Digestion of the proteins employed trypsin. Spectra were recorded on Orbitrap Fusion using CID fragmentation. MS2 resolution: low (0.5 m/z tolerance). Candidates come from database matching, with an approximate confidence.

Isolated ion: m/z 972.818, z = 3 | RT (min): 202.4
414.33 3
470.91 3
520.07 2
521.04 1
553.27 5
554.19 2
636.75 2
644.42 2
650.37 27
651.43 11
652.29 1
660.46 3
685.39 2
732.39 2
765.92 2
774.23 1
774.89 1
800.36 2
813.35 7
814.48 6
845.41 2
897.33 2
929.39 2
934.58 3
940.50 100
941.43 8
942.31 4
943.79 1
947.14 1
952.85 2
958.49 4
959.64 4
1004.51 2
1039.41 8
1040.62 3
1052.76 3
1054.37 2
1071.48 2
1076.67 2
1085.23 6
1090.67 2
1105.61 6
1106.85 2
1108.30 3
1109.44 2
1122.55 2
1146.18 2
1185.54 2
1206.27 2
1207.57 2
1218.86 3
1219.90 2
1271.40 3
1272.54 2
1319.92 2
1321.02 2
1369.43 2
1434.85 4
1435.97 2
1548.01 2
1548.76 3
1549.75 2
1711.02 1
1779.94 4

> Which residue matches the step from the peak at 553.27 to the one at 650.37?
Delta = 97.10; match: proline (P) (residue mass 97.05).

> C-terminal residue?
It is arginine (R).

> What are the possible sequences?
(tmt)-STLINSLFLTDLYS(ph)PEYPGPSHR
Probability: 0.99

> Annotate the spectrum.
940.50 prec-H3PO4 3+
650.37 y6
651.43 y6 isotope
1039.41 y9
813.35 y7
1085.23 b17-H3PO4 2+
1105.61 b8
553.27 y5
1434.85 b11
1779.94 b14-H3PO4
958.49 b7
1218.86 b9
1271.40 y11-H3PO4
1108.30 y10-H3PO4
1052.76 b16 2+
1369.43 y11
1219.90 b9 isotope
897.33 y15-H2O 2+
1435.97 b11 isotope
1272.54 y11-H3PO4 isotope
1109.44 y10-H3PO4 isotope
554.19 y5 isotope

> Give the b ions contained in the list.
b7, b8, b9, b11 and b16.

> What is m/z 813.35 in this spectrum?
Ion: y7. m/z: 813.35. Corresponds to the last 7 residues (YPGPSHR), charge 1+.

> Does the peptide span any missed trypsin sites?
Zero.

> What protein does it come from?
Septin-7 (Septin7, O55131), residues 63 to 85.